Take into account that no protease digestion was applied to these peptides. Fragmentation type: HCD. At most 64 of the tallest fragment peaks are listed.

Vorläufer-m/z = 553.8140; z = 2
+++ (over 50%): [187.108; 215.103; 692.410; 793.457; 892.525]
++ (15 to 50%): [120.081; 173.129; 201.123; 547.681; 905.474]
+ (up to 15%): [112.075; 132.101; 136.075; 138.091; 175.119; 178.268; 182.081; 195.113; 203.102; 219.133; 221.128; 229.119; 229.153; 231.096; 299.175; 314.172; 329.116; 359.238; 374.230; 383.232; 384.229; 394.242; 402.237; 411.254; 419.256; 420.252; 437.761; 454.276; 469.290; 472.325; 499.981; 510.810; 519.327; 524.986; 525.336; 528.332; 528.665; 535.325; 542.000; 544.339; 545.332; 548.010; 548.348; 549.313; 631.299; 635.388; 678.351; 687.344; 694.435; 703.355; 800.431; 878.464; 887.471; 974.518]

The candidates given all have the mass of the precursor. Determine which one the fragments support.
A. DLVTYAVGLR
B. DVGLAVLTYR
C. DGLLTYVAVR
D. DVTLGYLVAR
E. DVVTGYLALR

Answer: E, DVVTGYLALR.

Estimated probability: 99%
Fragment ions: 175.119 (y1 +R), 359.238 (y3 +AL), 472.325 (y4 +L), 635.388 (y5 +Y), 692.410 (y6 +G), 793.457 (y7 +T), 892.525 (y8 +V), 215.103 (b2 +DV), 314.172 (b3 +V), 437.761 (y8-H2O^2), 187.108 (a2), 173.129 (internal VT-CO), 201.123 (internal VT), 136.075 (imm Y)